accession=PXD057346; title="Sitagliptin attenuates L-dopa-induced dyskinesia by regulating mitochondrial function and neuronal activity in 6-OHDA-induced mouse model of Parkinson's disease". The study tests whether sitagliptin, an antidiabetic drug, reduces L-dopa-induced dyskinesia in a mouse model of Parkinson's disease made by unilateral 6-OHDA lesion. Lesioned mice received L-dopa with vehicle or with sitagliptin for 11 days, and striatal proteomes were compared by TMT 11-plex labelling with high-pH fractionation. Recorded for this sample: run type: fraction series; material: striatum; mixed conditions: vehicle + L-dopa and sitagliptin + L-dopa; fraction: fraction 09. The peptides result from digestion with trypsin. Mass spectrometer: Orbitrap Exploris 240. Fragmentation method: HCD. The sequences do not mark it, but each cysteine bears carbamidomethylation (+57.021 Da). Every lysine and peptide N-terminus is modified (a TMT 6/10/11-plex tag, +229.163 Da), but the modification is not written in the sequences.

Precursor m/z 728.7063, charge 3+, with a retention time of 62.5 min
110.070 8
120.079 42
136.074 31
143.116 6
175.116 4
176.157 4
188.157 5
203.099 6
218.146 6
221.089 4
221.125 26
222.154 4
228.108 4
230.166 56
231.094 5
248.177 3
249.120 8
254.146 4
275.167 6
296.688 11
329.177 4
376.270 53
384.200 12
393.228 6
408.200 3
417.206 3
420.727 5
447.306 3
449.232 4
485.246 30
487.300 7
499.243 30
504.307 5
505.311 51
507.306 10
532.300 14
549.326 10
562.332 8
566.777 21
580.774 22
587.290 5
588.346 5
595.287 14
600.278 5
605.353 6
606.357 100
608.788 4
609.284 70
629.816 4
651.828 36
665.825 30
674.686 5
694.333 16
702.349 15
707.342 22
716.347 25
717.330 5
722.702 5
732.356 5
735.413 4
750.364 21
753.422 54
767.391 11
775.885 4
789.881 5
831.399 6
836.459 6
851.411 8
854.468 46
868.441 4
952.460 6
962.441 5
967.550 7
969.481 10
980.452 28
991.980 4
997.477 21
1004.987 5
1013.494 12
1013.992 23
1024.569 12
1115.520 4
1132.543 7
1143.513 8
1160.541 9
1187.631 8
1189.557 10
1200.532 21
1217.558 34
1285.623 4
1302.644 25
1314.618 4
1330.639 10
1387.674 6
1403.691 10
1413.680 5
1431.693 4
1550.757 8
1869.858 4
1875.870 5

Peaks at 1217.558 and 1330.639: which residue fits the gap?
It works out to 113.081, which fits leucine or isoleucine (L/I) (residue mass 113.084).

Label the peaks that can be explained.
y1 +K 376.270
y2 +E 505.311
y3 +T 606.357
y4 +F 753.422
y5 +T 854.468
y6 +L 967.550
y7 +G 1024.569
y8 +Y 1187.631
b1 +Y 393.228
b2 +R 549.326
b2^2 275.167
b3 +W(+31.99) 767.391
b3^2 384.200
b4 +T 868.441
b5 +E 997.477
b5^2 499.243
b6 +Y 1160.541
b6^2 580.774
b7 +G 1217.558
b7^2 609.284
b8 +L 1330.639
b8^2 665.825
b9 +T 1431.693
b9^2 716.347
b10^2 +F 789.881
y2-H2O 487.300
y3-H2O 588.346
y4-H2O 735.413
y5-H2O 836.459
b2-NH3 532.300
b3-NH3 750.364
b4-NH3 851.411
b5-NH3 980.452
b6-NH3 1143.513
b7-NH3 1200.532
b7-H2O^2 600.278
b9-H2O 1413.680
b9-H2O^2 707.342
b11-H2O^2 831.399
a5 969.481
a6 1132.543
a8 1302.644
a9 1403.691
precursor-H2O^3 722.702
int(TE-CO) 203.099
int(YG) 221.089
int(TF-CO) 221.125
int(TE) 231.094
int(TF) 249.120
imm F 120.079
imm Y 136.074
tag ion 230.166

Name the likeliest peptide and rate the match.
YRW(+31.99)TEYGLTFTEK 0.90

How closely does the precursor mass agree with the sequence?
The mass error is -15.3 ppm, as the calculated m/z is 728.7174.

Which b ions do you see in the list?
b1, b2, b3, b4, b5, b6, b7, b8, b9 and b10.

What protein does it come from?
Non-selective voltage-gated ion channel VDAC1 (Vdac1, Q60932), residues 75 to 87.

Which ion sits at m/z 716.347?
The peak at m/z 716.347 comes from b9^2, that is, the first 9 residues (YRWTEYGLT), charge 2+.